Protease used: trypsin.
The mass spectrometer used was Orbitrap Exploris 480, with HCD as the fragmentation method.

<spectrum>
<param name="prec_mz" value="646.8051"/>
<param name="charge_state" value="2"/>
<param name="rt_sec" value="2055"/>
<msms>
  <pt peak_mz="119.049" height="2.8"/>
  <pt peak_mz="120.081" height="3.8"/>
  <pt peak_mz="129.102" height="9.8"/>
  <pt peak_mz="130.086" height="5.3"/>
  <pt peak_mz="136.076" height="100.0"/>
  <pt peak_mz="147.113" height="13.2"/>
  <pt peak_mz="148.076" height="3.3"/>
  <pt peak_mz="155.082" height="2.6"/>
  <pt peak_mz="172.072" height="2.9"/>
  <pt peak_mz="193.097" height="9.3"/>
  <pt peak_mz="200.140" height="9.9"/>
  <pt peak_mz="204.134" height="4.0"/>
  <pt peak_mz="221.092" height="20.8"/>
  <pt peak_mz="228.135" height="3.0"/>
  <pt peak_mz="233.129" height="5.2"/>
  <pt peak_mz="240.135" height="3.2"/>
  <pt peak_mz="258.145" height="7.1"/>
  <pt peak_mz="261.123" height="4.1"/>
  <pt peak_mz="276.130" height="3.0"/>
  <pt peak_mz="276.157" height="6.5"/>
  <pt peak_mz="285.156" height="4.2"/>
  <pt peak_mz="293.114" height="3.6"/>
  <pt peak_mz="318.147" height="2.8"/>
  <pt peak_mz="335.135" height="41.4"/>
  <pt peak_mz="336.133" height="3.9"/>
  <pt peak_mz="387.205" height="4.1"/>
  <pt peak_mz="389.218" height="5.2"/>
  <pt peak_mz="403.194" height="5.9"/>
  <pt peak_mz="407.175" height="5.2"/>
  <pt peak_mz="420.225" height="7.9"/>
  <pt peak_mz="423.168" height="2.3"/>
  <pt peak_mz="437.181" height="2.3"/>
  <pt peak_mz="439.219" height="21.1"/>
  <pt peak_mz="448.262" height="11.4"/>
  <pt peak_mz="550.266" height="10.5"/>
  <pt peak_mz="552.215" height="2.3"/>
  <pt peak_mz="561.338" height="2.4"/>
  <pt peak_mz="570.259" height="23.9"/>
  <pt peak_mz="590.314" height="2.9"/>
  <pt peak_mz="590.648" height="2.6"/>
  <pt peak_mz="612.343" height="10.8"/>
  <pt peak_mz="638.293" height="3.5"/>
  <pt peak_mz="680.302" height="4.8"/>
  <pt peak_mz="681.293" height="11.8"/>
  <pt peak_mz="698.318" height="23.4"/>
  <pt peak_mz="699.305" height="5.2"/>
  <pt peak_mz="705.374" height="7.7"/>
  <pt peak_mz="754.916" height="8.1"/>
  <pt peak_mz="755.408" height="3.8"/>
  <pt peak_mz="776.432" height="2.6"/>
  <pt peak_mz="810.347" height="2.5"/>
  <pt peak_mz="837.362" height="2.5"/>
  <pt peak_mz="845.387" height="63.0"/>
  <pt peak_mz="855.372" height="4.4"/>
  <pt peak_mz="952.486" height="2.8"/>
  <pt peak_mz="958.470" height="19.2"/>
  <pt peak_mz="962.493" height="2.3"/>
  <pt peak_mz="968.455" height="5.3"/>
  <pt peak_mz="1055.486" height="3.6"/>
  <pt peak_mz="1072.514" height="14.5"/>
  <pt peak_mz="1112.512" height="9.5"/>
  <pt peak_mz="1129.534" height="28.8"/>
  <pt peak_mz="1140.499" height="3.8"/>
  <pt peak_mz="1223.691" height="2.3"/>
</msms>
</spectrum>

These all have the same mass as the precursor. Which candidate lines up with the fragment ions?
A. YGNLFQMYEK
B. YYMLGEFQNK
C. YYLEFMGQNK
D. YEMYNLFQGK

The peptide is YGNLFQMYEK (A).

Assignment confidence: almost certain
What each peak is: 120.081 -> F immonium | 129.102 -> y(1)-H2O | 130.086 -> y(1)-NH3 | 136.076 -> Y immonium | 147.113 -> y(1) | 172.072 -> internal-GN | 193.097 -> a(2) | 200.140 -> internal-NL-CO | 221.092 -> b(2) | 228.135 -> internal-NL | 258.145 -> y(2)-H2O | 276.157 -> y(2) | 285.156 -> internal-GNL | 293.114 -> internal-YE | 335.135 -> b(3) | 389.218 -> internal-LFQ | 407.175 -> internal-FQM | 423.168 -> internal-QMY | 439.219 -> y(3) | 552.215 -> internal-QMYE | 570.259 -> y(4) | 638.293 -> prec-NH3++ | 680.302 -> y(5)-H2O | 681.293 -> y(5)-NH3 | 698.318 -> y(5) | 837.362 -> b(7)-NH3 | 845.387 -> y(6) | 958.470 -> y(7) | 1055.486 -> y(8)-NH3 | 1072.514 -> y(8) | 1112.512 -> y(9)-NH3 | 1129.534 -> y(9)